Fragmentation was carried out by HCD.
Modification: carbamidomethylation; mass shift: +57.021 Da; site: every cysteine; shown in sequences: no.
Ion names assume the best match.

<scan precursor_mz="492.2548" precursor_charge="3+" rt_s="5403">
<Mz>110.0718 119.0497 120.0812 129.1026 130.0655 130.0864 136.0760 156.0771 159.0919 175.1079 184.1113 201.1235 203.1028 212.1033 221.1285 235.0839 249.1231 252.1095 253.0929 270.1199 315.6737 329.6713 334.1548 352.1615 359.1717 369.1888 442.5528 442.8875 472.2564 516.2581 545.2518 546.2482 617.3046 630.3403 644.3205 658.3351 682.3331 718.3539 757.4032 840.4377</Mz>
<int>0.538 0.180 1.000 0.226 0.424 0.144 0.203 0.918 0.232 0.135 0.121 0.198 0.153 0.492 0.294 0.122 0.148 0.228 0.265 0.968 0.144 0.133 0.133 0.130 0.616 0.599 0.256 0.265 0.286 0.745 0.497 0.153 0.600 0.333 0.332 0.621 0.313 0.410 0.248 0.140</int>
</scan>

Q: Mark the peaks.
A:
  156.0771 y1+ +H
  270.1199 y2+ +N
  369.1888 y3+ +V
  516.2581 y4+ +F
  617.3046 y5+ +T
  718.3539 y6+ +T
  472.2564 b4+
  658.3351 b5+ +W
  757.4032 b6+ +V
  252.1095 y2-H2O+
  253.0929 y2-NH3+
  352.1615 y3-NH3+
  840.4377 b7-H2O+
  630.3403 a5+
  175.1079 internal TT-CO
  201.1235 internal VT
  203.1028 internal TT
  212.1033 internal PN
  221.1285 internal TF-CO
  249.1231 internal TF
  334.1548 internal FW
  359.1717 internal PNF
  545.2518 internal PNFW
  644.3205 internal PNFWV
  110.0718 H immonium
  120.0812 F immonium
  159.0919 W immonium

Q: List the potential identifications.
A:
1) IPNFWVTTFVNH | confident, 99%

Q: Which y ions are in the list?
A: y1, y2, y3, y4, y5 and y6.

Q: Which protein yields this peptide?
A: Protein SET (SET, Q01105), residues 91 to 102.

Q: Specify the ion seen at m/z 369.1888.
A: The signal at m/z 369.1888 is annotated y3+: the last 3 residues (VNH), charge 1+.